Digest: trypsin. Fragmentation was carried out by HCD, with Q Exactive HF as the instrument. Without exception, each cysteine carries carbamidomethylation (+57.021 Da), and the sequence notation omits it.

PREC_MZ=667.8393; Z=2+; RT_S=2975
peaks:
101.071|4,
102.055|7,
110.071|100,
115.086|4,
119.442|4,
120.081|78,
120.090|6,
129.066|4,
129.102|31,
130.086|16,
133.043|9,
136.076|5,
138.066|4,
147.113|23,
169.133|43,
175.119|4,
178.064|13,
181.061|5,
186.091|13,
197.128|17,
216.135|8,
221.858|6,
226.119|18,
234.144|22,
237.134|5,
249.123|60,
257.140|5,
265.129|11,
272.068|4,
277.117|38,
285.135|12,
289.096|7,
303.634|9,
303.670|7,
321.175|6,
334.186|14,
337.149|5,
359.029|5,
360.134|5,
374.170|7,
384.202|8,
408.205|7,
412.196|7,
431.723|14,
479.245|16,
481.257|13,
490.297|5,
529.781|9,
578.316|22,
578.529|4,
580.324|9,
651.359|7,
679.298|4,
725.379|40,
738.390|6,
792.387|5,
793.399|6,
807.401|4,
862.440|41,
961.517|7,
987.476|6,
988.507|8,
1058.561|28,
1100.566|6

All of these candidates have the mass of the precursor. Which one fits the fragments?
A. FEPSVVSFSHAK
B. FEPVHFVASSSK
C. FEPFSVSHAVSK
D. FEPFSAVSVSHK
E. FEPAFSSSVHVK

Answer: B, FEPVHFVASSSK.

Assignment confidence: 99%
Peak assignments: imm H 110.071, imm F 120.081, a2 249.123, int. PV-CO 169.133, y8 862.440, y7 725.379, b2 277.117, y1-H2O 129.102, y10 1058.561, y1 147.113, y6 578.316, y2 234.144, int. PV 197.128, y5 479.245, y1-NH3 130.086, int. PVH 334.186, y8 2+ 431.723, y9 2+ 481.257, int. HF 285.135, y10 2+ 529.781, int. PVHFV 580.324, int. VHF 384.202, y2-H2O 216.135, int. PVHFVA 651.359, y4 408.205, b3 374.170, imm E 102.055, y3 321.175, int. HF-CO 257.140, int. VH 237.134